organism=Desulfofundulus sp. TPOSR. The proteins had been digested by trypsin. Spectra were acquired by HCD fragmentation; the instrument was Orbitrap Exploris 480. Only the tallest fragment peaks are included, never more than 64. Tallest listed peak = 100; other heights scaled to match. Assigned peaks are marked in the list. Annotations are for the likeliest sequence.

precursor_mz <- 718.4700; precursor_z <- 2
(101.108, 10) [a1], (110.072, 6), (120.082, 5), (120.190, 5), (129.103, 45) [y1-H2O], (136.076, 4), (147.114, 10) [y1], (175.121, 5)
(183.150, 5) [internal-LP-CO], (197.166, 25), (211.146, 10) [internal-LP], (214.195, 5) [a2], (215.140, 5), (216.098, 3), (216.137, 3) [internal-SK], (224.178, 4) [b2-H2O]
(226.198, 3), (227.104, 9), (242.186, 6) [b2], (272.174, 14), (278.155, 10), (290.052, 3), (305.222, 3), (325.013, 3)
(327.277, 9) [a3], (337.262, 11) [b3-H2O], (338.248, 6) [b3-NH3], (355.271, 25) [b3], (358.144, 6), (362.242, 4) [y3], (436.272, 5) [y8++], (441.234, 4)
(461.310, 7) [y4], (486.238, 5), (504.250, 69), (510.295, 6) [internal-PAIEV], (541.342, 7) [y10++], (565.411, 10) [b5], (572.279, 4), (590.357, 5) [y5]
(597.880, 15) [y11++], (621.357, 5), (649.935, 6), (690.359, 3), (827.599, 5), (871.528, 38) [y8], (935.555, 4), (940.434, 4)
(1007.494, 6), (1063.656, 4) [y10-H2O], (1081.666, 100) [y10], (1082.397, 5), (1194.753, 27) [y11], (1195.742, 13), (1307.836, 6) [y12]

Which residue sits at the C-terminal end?
Lysine, i.e. K.

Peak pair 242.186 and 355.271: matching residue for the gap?
The gap equals 113.085 and corresponds to leucine or isoleucine (L/I), which has a residue mass of 113.084.

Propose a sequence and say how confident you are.
#1 KILPIPAIEVSKK	confident, 99%

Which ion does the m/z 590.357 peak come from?
The ion y5 accounts for m/z 590.357: the last 5 residues (EVSKK), charge 1+.